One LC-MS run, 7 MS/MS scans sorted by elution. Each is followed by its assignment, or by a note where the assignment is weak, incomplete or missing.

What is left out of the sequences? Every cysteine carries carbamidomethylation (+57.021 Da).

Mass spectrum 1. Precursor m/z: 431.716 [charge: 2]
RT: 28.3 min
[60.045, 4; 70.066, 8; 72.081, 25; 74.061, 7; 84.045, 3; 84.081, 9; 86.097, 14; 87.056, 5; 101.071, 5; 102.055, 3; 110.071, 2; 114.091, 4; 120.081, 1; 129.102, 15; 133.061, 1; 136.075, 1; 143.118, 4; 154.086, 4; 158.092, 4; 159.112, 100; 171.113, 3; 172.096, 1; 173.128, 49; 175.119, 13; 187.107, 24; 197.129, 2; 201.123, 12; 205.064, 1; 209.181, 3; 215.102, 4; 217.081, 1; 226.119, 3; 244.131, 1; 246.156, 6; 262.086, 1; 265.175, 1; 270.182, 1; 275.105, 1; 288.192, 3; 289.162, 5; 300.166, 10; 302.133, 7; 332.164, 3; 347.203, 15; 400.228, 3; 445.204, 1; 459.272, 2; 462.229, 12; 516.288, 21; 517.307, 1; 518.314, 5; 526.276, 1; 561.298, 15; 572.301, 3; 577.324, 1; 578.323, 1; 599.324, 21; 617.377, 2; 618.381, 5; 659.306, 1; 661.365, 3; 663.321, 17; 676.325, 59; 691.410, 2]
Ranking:
  SVDVDTAR	0.99
Chemical formula: C34H59N11O15
Backbone bonds with an ion: 6 of 7
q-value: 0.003
From protein: Aminotransferase (RAM_12395, A0A9R0NUL8)
Measured neutral mass: 861.417 Da
Peptide ends: one end was not made by the enzyme
Order taken from the database: S1-V2
Ion assignments: 175.119 y1, 246.156 y2, 347.203 y3, 462.229 y4, 561.298 y5, 676.325 y6, 187.107 b2, 302.133 b3, 158.092 y1-NH3, 445.204 y4-NH3, 60.045 a1, 159.112 a2, 215.102 VD internal, 217.081 DT internal, 72.081 immonium V, 74.061 immonium T

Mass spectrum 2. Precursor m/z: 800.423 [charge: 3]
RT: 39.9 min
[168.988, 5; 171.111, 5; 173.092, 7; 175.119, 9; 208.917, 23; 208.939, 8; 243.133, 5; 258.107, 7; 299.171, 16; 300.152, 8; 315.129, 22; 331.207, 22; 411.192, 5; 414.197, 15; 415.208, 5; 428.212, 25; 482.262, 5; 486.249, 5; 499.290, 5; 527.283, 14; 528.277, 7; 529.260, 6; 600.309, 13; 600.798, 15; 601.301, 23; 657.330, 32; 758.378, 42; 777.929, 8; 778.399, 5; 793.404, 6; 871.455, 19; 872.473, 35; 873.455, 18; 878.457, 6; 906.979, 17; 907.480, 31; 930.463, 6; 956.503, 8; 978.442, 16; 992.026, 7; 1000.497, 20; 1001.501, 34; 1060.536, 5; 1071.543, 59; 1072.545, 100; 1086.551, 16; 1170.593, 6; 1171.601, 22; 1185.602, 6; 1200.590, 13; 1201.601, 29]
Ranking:
  TAIEAVGSDGIVVVGVHGPGAHQAR isolated at M+2	0.90
Chemical formula: C103H169N33O33
Backbone bonds with an ion: 10 of 24
From protein: Dihydrodipicolinate synthetase (RAM_16450, A0A9R0NW70)
Measured neutral mass: 2398.247 Da (M+2 peak)
Order taken from the database: T1-A2, I3-E4, S8-V13, G15-V16, G18-A24
Ion assignments: 175.119 y1, 793.404 y8, 930.463 y9, 1086.551 y11, 1185.602 y12, 878.457 y18^2+, 906.979 y19^2+, 956.503 y20^2+, 992.026 y21^2+, 173.092 b2, 486.249 b5, 907.480 y19^2+ isotope

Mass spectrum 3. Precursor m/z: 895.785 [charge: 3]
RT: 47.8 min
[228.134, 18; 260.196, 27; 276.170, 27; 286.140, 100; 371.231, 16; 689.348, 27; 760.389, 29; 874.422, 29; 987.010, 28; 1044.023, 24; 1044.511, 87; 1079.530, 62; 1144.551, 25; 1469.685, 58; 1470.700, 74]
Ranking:
  GDLLEANGGIFKPQ(deam)GEAINAGAADDIK	0.65
  GDLLEAN(deam)GGIFKPQGEAINAGAADDIK	0.10
  GDLLEANGGIFKPQGEAIN(deam)AGAADDIK	0.05
The doubt is over which residue is modified.
From protein: Malate dehydrogenase (mdh, A0A9R0NYX6)
Measured neutral mass: 2684.333 Da
Ion assignments (first sequence): 260.196 y2, 689.348 y7, 760.389 y8, 874.422 y9, 1470.700 y15, 987.010 y20^2+, 1044.023 y21^2+, 1079.530 y22^2+, 286.140 b3, 228.134 IN internal, 276.170 FK internal

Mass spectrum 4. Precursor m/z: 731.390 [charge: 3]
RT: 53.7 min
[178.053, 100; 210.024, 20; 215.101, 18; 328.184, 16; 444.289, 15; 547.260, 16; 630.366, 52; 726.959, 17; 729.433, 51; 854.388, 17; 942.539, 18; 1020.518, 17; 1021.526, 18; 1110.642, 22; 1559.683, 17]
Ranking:
  GAVPAGDTPVTDPAAAAVWGLVR isolated at M+1	0.60
Measured neutral mass: 2191.148 Da (M+1 peak)
Ion assignments: 444.289 y4, 630.366 y5, 729.433 y6, 942.539 y9, 1110.642 y11

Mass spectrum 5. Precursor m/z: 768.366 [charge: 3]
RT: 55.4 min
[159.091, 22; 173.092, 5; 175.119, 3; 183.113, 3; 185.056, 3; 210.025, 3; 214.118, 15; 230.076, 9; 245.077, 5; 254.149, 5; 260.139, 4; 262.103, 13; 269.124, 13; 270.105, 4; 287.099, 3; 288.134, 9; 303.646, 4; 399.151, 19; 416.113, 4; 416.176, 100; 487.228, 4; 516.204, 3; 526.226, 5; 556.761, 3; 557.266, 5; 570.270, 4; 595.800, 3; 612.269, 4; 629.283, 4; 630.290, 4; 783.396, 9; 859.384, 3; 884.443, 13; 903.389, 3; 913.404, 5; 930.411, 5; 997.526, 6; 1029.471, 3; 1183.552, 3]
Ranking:
  DNGTQITEAVTAVTWTAQPGNE	0.90
Chemical formula: C97H151N27O38
Backbone bonds with an ion: 9 of 21
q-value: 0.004
From protein: YncI copper-binding domain-containing protein (RAM_00475, A0A9R0NQ68)
Measured neutral mass: 2302.076 Da
Peptide ends: one end was not made by the enzyme
Order taken from the database: D1-N2, T4-Q5, T7-E8, T11-Q18, P19-G20, N21-E22
Ion assignments: 262.103 y2, 416.176 y4, 230.076 b2, 287.099 b3, 516.204 b5, 629.283 b6, 859.384 b8, 930.411 b9, 1029.471 b10, 245.077 y2-NH3, 399.151 y4-NH3, 526.226 y5-H2O, 612.269 b6-NH3, 913.404 b9-NH3, 1183.552 b12-H2O, 173.092 TA internal, 260.139 TW-CO internal, 269.124 PGN internal, 288.134 TW internal, 487.228 WTAQ internal, 159.091 immonium W

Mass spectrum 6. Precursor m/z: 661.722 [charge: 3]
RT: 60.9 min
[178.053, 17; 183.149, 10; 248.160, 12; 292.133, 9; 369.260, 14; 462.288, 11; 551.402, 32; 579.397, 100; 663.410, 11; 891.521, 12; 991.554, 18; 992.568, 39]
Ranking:
  LRVPIPTGSATDLTVTLTK	0.90
Chemical formula: C88H155N23O28
Backbone bonds with an ion: 5 of 18
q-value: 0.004
From protein: Glyceraldehyde-3-phosphate dehydrogenase (RAM_14220, A0A9R0NVE4)
Measured neutral mass: 1982.144 Da
Peptide ends: one end was not made by the enzyme
Order taken from the database: L1-V3, P4-I5, P6-A10, T11-V15, T16-L17, T18-K19
Ion assignments: 248.160 y2, 462.288 y4, 991.554 y9, 369.260 b3, 579.397 b5, 551.402 a5

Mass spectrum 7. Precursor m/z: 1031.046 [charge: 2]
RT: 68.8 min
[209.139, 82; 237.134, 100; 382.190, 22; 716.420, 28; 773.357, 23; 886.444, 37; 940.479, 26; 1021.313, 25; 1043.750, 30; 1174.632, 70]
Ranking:
  HVYTSGQLPFVDGVLAATGK isolated at M+1	0.60
Measured neutral mass: 2060.077 Da (M+1 peak)
Ion assignments: 716.420 y8, 1174.632 y12, 237.134 b2, 773.357 b7, 886.444 b8, 382.190 b3-H2O, 209.139 a2

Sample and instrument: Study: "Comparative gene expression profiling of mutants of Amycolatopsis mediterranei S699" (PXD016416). The biological source of the sample is Amycolatopsis mediterranei S699. Digestion: trypsin. The experiment used Q Exactive as its mass spectrometer.